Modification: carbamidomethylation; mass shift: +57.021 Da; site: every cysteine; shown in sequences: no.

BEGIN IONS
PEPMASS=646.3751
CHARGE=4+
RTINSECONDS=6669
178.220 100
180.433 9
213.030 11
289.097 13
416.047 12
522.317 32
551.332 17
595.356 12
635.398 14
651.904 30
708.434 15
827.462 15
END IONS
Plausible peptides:
#1 HTGIKIVQQIAILMGCAILPHLR (prob. 60%)
Measured neutral mass: 2581.471 Da
Fragment annotation:
int(GCA): 289.097
y4: 522.317
b10-NH3++: 551.332
b11++: 595.356
y5: 635.398
b12++: 651.904
b13++: 708.434

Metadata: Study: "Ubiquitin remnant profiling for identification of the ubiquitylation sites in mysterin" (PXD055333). The material is from Homo sapiens. The digesting enzyme was trypsin. Data were collected with HCD fragmentation on Orbitrap Fusion Lumos.